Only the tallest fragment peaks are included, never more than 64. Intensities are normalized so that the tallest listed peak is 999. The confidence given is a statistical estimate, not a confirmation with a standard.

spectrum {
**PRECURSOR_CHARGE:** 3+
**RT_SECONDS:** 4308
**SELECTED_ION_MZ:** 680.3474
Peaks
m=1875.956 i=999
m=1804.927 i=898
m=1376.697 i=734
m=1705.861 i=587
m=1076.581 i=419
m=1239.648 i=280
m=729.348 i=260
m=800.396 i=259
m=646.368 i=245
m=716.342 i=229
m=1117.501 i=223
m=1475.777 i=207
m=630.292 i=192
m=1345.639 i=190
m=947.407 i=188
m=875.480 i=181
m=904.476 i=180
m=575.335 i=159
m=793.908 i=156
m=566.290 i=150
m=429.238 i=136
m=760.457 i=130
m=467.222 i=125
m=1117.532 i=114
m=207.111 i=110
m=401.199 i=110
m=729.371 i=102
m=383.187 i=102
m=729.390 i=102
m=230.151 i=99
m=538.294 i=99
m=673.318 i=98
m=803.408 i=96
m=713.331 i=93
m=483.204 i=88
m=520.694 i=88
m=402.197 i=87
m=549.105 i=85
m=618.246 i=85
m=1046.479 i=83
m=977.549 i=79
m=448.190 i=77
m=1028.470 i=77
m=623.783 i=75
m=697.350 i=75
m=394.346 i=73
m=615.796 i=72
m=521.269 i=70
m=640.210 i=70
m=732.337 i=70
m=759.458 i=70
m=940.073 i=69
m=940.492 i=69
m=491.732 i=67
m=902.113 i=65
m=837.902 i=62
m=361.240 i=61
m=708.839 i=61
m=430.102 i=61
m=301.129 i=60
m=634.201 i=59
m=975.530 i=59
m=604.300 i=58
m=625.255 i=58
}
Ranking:
1. YAVTEVHYTTDIADVLTK	firm
Mods: none
Theoretical neutral mass: 2038.0259 Da
Explained intensity: 57%
Peak labels:
* 1875.96 = y17
* 1804.93 = y16
* 1376.70 = y12
* 1705.86 = y15
* 1076.58 = y10
* 1239.65 = y11
* 800.40 = b7
* 646.37 = y6
* 1475.78 = y13
* 575.34 = y5
* 793.91 = y14-H2O(2+)
* 429.24 = y8-NH3(2+)
* 467.22 = int. TEVH
* 207.11 = a2
* 401.20 = int. AVTE
* 729.39 = y13-H2O(2+)
* 230.15 = y2-H2O
* 1046.48 = b9-H2O
* 759.46 = y7
* 361.24 = y3
* 301.13 = int. HY
* 975.53 = y9

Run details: Peptides were generated by digestion with trypsin. MS used: timsTOF Pro.